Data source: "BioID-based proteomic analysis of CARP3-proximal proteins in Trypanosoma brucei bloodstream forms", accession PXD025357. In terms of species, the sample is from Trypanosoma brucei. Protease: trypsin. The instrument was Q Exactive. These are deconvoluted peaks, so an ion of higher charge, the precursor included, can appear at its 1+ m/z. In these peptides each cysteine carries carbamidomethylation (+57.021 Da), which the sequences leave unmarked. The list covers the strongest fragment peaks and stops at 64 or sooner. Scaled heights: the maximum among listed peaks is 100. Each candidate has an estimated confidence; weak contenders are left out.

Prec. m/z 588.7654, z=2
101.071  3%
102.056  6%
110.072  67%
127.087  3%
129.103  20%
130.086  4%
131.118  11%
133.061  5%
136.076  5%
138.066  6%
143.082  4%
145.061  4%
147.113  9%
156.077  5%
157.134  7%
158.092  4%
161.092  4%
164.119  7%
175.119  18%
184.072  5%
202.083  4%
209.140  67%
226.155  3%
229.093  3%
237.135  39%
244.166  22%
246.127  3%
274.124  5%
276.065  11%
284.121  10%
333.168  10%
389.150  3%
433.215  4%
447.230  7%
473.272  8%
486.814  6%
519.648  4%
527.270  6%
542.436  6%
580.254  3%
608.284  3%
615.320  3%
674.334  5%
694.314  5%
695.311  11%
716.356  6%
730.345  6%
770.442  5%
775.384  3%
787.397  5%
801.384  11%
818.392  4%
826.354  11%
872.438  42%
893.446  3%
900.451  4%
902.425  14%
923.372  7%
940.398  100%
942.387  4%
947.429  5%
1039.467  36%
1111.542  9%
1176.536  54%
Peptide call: HVNMSNMTSR
How sure: secure, 99%
Mods: none; Elemental formula: C45H77N17O16S2; Mass error: -1.1 ppm
Assigned peaks: 940.398 (y8); 110.072 (H immonium); 209.140 (a2); 237.135 (b2); 1039.467 (y9); 175.119 (y1); 826.354 (y7); 695.311 (y6); 333.168 (b3-H2O); 923.372 (y8-NH3); 184.072 (internal SN-H2O); 202.083 (internal SN); 158.092 (y1-NH3); 580.254 (prec-NH3²⁺); 608.284 (y5)